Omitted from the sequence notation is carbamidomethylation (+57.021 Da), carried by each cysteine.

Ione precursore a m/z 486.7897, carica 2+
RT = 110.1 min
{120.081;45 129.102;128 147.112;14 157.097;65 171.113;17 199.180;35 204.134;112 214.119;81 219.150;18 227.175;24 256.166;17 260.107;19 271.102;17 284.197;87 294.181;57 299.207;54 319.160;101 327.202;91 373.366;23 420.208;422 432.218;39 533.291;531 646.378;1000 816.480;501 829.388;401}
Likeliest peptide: (carb)-IGILITDGK 0.85
Molecular formula: C43H77N11O14
Bonds covered: 8 of 8
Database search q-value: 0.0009
Protein: Collagen alpha-1(XIV) chain (COL14A1, Q05707)
Organism: Homo sapiens
Order taken from the database: none
Peak identities:
646.38  y6
533.29  y5
816.48  y8
420.21  y4
129.10  a1
204.13  y2
319.16  y3
327.20  b3
284.20  internal GIL
214.12  b2
157.10  b1
299.21  a3
199.18  internal IL-CO
227.18  internal IL
171.11  internal GI
147.11  y1

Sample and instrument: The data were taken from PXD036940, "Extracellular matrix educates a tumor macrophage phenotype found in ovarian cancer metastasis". Sampled organism(s): Homo sapiens. Recorded for this sample: clinical group: ovarian cancer metastasis; extract: ECM enrichment, urea solubilization, trypsin digest. Digestion was done with trypsin. MS used: Q Exactive.